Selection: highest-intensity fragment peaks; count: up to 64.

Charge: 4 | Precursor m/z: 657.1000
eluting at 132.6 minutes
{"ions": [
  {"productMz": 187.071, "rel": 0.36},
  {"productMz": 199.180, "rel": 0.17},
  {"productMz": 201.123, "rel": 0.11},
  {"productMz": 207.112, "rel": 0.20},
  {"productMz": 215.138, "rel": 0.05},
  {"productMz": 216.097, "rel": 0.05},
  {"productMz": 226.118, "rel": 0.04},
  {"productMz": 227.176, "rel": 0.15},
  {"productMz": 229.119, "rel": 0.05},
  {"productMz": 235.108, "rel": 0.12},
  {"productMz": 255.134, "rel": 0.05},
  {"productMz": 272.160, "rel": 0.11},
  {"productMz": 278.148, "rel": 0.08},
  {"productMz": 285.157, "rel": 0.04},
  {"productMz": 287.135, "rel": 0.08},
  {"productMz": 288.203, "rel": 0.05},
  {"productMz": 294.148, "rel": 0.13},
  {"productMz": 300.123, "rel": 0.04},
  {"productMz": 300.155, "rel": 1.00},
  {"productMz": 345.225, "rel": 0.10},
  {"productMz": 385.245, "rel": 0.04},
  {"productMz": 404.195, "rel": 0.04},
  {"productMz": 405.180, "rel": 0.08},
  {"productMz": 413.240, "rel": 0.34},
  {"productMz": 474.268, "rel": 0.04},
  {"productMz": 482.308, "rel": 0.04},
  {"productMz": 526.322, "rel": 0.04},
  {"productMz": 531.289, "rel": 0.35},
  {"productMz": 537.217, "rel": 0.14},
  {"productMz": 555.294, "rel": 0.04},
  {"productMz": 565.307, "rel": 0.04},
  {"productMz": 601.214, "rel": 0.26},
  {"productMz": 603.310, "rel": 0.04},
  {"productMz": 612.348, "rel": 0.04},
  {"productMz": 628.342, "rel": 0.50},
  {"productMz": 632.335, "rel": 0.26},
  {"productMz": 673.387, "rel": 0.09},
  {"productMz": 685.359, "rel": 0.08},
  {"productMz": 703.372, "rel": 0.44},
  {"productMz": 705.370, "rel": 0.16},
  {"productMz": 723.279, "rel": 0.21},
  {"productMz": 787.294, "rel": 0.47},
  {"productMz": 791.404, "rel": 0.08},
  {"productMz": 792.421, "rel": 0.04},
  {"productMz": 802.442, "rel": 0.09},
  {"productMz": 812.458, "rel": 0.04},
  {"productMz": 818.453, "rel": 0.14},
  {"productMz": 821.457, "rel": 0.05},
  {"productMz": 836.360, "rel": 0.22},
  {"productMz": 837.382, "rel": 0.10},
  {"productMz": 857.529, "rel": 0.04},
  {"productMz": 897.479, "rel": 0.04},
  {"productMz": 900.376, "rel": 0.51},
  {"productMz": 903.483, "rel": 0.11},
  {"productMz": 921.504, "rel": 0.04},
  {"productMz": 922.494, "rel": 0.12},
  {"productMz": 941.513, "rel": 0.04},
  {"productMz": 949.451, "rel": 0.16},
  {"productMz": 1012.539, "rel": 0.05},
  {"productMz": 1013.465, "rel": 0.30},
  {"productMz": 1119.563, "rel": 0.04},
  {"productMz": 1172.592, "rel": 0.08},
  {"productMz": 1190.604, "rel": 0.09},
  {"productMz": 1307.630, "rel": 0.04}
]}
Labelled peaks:
288.203,y_2
345.225,y_3
474.268,y_4
531.289,y_5
632.335,y_6
703.372,y_7
802.442,y_8
903.483,y_9
1119.563,y_11
1190.604,y_12
201.123,b_2
565.307,b_5
685.359,y_7-H2O
1172.592,y_12-H2O
705.370,b_7-H2O
818.453,b_8-H2O
272.160,internal LGT
285.157,internal NLG
287.135,internal TNA
300.155,internal EGL
385.245,internal LGTI
Shortlist:
#1 SIHNLGTILTTNAVASETVATGEGLR	0.90
PTMs: none | Elemental formula: C111H189N33O40 | Backbone bonds with an ion: 12 of 25 | Measured neutral mass: 2624.371 Da | Residues whose order the peaks leave open: S1-I2, H3-L5, G6-V14, S16-E17, L25-R26

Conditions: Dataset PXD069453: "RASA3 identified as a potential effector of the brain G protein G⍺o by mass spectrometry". The sample under study is from Mus musculus. Experimental condition: material: whole brain lysate immunoprecipitate; treatment: control IgG IP; extract: gel plug in-gel tryptic digest. The digest was prepared with trypsin. Data acquired on Q Exactive Plus.